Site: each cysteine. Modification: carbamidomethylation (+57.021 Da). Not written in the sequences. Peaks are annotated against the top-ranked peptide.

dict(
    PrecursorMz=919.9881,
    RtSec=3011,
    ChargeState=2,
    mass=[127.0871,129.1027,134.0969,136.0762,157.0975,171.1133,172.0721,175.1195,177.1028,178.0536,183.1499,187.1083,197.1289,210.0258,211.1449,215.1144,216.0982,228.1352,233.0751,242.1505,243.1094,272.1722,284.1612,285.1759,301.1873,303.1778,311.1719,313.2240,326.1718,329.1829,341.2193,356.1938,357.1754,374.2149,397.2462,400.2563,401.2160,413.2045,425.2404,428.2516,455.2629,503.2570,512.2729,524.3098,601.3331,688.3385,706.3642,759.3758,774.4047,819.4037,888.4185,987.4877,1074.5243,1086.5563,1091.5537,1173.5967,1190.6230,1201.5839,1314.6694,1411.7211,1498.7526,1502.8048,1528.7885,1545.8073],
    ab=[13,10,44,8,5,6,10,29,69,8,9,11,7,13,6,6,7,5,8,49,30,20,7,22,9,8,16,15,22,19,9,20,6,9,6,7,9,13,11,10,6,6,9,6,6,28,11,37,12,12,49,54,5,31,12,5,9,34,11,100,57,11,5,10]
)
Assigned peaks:
ion	m/z
y1	175.12
y2	303.18
y3	374.21
y4	503.26
y6	688.34
y7	759.38
y8	888.42
y9	987.49
y10	1086.56
y11	1201.58
y12	1314.67
y13	1411.72
y13++	706.36
y14	1498.75
b3	242.15
b4	341.22
b5	428.25
a4	313.22
a5	400.26
int GL	171.11
int PL-CO	183.15
int VS	187.11
int PL	211.14
int VSP	284.16
int PLD	326.17
int VEAG	357.18
int LVSP	397.25
int SPLD	413.20
int PLDV	425.24
int PLDVV	524.31
Proposed sequence: AGLVSPLDVVEAGQEAQR [near certain]
Modifications: none
Theoretical neutral mass: 1837.9534 Da
Backbone bonds with an ion: 14 of 17
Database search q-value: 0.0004
Neutral mass: 1837.962 Da
Residues whose order the peaks leave open: A1-L3, G13-Q14

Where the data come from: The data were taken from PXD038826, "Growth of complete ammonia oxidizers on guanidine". The sample analysed here came from Candidatus Nitrospira inopinata. Proteolytic enzyme: trypsin. Spectra were acquired by HCD fragmentation; the instrument was Q Exactive HF.